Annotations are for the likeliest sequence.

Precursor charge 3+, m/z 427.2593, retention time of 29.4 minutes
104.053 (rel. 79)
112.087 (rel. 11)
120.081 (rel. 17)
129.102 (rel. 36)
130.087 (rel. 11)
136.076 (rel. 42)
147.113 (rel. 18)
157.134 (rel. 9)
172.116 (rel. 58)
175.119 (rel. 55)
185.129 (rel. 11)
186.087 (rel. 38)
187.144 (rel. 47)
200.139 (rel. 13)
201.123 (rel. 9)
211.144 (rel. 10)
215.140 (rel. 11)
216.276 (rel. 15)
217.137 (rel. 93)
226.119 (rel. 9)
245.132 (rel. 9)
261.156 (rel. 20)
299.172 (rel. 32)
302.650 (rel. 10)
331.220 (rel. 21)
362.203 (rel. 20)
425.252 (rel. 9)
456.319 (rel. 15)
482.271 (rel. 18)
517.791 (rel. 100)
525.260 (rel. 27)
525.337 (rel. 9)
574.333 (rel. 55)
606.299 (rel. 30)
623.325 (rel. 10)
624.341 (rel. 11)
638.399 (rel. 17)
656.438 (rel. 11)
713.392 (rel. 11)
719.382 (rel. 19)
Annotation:
  147.113 y1
  261.156 y2
  362.203 y3
  525.260 y4
  624.341 y5
  456.319 b4
  656.438 b6
  129.102 y1-H2O
  130.087 y1-NH3
  525.337 b5-H2O
  136.076 Imm-Y
Proposed sequence: KLTLSLVYTNK
Match confidence: almost certain
Calculated mass: 1278.7547 Da | Mass error: +1.0 ppm | Cleavages seen: 6 of 10 | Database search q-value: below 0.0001 | Source protein: Gelsolin (EmuJ_000882300, A0A068Y9I0) | Protein's organism: Echinococcus multilocularis | Order not fixed by the main ion series: K1-L4, S5-L6

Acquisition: Organism: Echinococcus multilocularis. Recorded for this sample: material: metacestode vesicle tissue; method: nanoLC C18, Q Exactive, data-dependent label-free. Proteolytic enzyme: trypsin. Fragmentation technique: HCD.